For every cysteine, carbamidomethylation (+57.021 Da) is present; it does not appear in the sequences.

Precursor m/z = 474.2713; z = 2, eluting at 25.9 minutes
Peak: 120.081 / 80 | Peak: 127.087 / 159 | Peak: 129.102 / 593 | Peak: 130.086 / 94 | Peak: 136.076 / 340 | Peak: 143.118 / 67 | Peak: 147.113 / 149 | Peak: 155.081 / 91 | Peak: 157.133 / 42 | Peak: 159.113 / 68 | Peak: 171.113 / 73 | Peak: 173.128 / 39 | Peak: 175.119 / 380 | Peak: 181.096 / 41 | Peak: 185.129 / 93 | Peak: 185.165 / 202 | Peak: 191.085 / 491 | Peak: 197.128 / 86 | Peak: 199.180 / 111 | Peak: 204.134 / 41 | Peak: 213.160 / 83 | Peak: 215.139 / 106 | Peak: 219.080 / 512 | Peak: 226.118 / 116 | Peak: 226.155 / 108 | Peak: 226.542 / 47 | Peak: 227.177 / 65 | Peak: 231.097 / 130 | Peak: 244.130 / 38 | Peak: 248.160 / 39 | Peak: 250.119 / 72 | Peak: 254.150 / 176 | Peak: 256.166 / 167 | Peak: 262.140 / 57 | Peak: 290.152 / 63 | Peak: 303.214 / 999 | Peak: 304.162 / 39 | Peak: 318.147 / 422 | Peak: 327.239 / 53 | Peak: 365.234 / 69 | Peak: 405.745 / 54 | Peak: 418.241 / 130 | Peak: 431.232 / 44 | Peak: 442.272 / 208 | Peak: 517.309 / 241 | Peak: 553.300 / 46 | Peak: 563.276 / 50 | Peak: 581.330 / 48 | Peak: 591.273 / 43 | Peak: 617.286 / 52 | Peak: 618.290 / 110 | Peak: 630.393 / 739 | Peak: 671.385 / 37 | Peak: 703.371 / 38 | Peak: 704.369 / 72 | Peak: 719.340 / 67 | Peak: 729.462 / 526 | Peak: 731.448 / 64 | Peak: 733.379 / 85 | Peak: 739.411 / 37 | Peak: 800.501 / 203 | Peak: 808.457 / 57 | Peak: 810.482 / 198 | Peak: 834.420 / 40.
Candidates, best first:
  M[Oxidation]AVLVDKR	0.99
Mods: oxidation on M1
Precursor error: +1.1 ppm
Intensity explained: 59%
Backbone bonds with an ion: 7 of 7
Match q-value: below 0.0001
From protein: Iron-only hydrogenase system regulator (Ferpe_0286, H9UA84)
Cleavage: one end was not made by the enzyme
Explained peaks:
ion	m/z
int. AV-28	143.118
b2-64	155.081
int. AV	171.113
y1	175.119
int. VL-28	185.165
a2	191.085
int. VL	213.160
b2	219.080
int. DK	244.130
b3-64	254.150
a3	290.152
y2	303.214
b3	318.147
y6^2	365.234
y3	418.241
b4	431.232
precursor-64^2	442.272
y4	517.309
b6-64	581.330
y5	630.393
y6	729.462
y7	800.501

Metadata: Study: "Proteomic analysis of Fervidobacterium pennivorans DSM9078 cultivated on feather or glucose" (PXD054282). The biological source of the sample is Fervidobacterium pennivorans DSM 9078. Conditions of this sample: strain: DSM 9078; genome: CP003260. The sample was digested using trypsin. For these measurements the instrument was Orbitrap Exploris 480.